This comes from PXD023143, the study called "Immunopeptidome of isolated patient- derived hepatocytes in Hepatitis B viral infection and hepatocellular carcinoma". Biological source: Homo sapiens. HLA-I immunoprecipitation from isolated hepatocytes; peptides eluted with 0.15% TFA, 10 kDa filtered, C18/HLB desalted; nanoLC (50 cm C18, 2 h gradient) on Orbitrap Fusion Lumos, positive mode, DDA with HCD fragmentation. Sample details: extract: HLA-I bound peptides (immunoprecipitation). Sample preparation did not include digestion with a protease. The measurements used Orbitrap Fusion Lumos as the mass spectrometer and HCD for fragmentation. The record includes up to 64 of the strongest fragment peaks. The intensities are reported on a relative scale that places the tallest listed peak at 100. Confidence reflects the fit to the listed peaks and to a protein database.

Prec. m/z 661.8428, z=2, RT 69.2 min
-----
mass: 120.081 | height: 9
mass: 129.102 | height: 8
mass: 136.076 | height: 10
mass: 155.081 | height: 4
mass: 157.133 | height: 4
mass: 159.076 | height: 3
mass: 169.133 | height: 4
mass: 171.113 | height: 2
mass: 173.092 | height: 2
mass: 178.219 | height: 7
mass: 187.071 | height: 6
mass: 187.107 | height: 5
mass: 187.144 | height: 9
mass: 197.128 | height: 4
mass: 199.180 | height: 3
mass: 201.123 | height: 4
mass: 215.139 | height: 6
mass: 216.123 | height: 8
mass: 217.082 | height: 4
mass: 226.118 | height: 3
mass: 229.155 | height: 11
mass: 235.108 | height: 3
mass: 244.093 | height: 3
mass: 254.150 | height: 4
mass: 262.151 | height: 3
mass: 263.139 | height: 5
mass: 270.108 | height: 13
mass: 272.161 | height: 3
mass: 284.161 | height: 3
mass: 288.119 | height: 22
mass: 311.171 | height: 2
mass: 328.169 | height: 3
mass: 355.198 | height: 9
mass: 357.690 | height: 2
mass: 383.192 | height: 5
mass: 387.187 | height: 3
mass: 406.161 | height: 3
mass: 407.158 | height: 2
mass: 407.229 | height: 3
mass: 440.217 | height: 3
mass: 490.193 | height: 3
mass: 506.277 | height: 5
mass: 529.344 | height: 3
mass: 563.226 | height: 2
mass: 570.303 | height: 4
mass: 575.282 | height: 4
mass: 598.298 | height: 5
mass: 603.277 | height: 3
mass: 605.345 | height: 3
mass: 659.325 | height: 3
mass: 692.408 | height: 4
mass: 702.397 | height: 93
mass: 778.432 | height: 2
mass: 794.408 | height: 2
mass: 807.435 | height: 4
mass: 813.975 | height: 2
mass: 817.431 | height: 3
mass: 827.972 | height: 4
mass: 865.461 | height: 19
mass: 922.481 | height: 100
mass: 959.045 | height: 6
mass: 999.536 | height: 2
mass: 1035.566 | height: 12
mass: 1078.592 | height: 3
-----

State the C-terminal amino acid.
S, that is, serine.

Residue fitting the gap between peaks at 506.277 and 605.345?
Gap: 99.068 | Match: valine (V) | Residue mass: 99.068

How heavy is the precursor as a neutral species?
The expression (m/z − 1.00728) × 2 evaluates to 1321.671 Da.

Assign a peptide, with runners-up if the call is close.
ADTIGYPVMIRS
Est. probability: 99%

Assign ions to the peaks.
136.076: imm. Y | 159.076: a2 | 169.133: internal PV-CO | 171.113: internal IG | 187.071: b2 | 187.144: internal TI-CO | 197.128: internal PV | 215.139: internal TI | 217.082: internal DT | 254.150: internal TIG-H2O | 262.151: y2 | 270.108: b3-H2O | 272.161: internal TIG | 288.119: b3 | 328.169: internal PVM | 383.192: b4-H2O | 387.187: internal DTIG | 440.217: b5-H2O | 506.277: y4 | 603.277: b6-H2O | 605.345: y5 | 702.397: y6 | 865.461: y7 | 922.481: y8 | 1035.566: y9

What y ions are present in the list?
y2, y4, y5, y6, y7, y8 and y9.

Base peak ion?
m/z 922.481 is y8: the last 8 residues (GYPVMIRS), charge 1+.

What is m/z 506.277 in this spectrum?
m/z 506.277 is y4: the last 4 residues (MIRS), charge 1+.

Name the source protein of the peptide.
Carbamoyl-phosphate synthase [ammonia], mitochondrial (CPS1, P31327), residues 577 to 588.